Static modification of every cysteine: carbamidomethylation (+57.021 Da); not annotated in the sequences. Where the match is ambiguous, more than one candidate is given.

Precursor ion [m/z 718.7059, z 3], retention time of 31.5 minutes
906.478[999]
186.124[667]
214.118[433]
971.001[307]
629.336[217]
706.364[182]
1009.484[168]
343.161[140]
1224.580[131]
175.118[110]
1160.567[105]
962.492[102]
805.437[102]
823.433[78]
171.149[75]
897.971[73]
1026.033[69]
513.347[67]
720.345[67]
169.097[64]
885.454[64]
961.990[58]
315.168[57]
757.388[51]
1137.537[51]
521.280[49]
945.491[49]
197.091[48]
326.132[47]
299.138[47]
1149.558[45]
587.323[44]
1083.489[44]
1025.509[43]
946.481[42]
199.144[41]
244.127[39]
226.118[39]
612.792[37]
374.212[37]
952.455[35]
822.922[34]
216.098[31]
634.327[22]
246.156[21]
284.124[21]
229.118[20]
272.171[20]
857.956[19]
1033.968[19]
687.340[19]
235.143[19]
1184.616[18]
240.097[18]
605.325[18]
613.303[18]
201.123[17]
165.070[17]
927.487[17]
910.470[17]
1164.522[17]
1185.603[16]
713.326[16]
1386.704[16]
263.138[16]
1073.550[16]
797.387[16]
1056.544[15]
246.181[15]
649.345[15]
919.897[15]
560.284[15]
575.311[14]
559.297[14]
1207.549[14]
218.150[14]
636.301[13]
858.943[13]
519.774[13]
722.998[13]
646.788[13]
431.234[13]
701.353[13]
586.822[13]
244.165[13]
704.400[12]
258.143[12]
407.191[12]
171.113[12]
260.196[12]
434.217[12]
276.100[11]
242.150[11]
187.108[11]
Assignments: y1 +R = 175.12; y3 +QQ = 431.23; y5 +PT = 629.34; y5 2+ = 315.17; y6 +Q = 757.39; y7 +Q = 885.45; y11 = 1386.70; y14 2+ +ATR = 857.96; y15 2+ +P = 906.48; y16 2+ +E = 971.00; b2 +NV = 214.12; b3 +E = 343.16; y15-NH3 2+ = 897.97; y16-H2O 2+ = 961.99; y16-NH3 2+ = 962.49; b2-NH3 = 197.09; b3-NH3 = 326.13; a2 = 186.12; int(PA) = 169.10; int(VE-CO) = 201.12; int(QP) = 226.12; int(VE) = 229.12; int(LQ) = 242.15
Ranked matches:
- NVEPATRPYLQQQPTQQR	0.99
Modified residues: none; Calculated mass: 2153.0978 Da; Matched intensity: 60%; Backbone bonds with an ion: 9 of 17; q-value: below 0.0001; Protein match: Nuclear receptor-binding protein homolog (A0A7M7GC41); Organism: Nasonia vitripennis
Looks chimeric with: NVSQGM(+15.99)VGQFQAR, 2+, precursor 719.34. Ions: y2 = 246.16; y3 = 374.21; y4 = 521.28; y5 = 649.35; y6 = 706.36; y9 = 1009.48; y11 = 1224.58

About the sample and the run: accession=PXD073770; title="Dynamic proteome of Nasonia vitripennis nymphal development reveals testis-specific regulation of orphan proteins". The sample was prepared from Nasonia vitripennis. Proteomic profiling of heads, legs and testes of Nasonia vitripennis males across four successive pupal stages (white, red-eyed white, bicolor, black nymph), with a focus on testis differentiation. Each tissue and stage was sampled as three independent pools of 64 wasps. Enzyme: trypsin. Instrument | Q Exactive HF.